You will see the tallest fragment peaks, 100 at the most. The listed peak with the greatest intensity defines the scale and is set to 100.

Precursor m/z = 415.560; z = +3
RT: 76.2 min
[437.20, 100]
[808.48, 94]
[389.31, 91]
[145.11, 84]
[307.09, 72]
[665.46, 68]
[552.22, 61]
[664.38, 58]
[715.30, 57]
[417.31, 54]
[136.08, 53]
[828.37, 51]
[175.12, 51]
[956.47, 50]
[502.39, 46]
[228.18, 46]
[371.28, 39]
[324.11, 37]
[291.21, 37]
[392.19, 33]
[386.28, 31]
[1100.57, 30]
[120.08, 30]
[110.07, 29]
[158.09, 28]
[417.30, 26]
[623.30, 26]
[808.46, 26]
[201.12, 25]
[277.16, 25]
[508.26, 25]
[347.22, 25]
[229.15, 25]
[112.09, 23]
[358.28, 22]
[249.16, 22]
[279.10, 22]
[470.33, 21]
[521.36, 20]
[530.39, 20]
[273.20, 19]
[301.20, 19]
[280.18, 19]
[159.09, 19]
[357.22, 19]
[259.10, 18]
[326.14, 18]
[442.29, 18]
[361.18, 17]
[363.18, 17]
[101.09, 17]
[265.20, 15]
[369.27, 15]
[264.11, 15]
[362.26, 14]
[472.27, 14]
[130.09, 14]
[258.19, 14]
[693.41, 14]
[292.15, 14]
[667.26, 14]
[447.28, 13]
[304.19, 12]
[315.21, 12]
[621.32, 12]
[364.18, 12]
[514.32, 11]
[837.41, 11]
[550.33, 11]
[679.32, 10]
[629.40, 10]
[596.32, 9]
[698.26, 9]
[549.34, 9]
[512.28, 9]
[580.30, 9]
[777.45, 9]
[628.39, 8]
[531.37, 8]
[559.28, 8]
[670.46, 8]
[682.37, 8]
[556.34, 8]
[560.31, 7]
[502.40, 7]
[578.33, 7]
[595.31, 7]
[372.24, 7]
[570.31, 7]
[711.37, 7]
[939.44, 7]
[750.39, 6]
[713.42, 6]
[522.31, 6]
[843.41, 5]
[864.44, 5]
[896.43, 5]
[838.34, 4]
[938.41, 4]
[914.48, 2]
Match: [iTRAQ4plex]-K[iTRAQ4plex]LYDIC[Methylthio]R (prob. 0.99)
PTMs: an iTRAQ 4-plex tag on the N-terminus, an iTRAQ 4-plex tag on K1 and methylthio (MMTS) blocking on C6 | Formula: C49[13C]6H93N13[15N]2O13S2 | Cleavages seen: 6 of 6 | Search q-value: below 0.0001 | Precursor neutral mass: 1243.658 Da | Order not shown by the fragments: none
Annotated peaks:
175.12  y1
324.11  y2
437.20  y3
552.22  y4
715.30  y5
828.37  y6
417.31  b1
530.39  b2
808.48  b4
158.09  y1-NH3
307.09  y2-NH3
698.26  y5-NH3
389.31  a1
502.39  a2
665.46  a3
136.08  Imm-Y

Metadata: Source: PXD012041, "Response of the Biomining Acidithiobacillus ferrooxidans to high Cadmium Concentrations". Sample source (organism): Acidithiobacillus ferrooxidans ATCC 53993. Sample details: strain: ATCC 53993; material: cells; itraq mix: control (114), adapted to 100 mM CdSO4 (115), 60 min shock in 75 mM CdSO4 (116). The peptides result from digestion with trypsin. Instrument for these spectra: TripleTOF 5600.